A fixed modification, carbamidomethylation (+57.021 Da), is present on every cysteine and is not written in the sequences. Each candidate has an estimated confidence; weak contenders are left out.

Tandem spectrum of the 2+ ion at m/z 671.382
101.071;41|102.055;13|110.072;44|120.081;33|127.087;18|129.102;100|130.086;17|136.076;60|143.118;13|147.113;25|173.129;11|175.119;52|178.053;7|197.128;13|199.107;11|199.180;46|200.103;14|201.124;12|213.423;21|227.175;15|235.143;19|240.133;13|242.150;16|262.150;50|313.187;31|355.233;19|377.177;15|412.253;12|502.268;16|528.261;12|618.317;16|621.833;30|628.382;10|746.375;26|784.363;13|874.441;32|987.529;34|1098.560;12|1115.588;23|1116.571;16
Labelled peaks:
y(1) 175.119
y(2) 262.150
y(3) 377.177
y(5) 618.317
y(6) 746.375
y(7) 874.441
y(8) 987.529
y(9) 1115.588
b(2) 227.175
b(3) 355.233
y(9)-NH3 1098.560
a(2) 199.180
imm Q 101.071
Proposed sequence: IIQLQQQLDSR - 0.90
Elemental formula: C57H100N18O19; Calculated monoisotopic mass: 1340.7412 Da; Cleavages seen: 8 of 10; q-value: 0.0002; Measured neutral mass: 1340.749 Da; Order not shown by the fragments: Q7-L8

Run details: Source species: Dreissena polymorpha. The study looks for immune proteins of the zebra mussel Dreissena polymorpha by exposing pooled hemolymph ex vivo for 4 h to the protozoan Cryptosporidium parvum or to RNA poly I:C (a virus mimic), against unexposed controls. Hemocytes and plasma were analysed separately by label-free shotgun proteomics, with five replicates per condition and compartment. The digest was prepared with trypsin. Acquired on Q Exactive HF.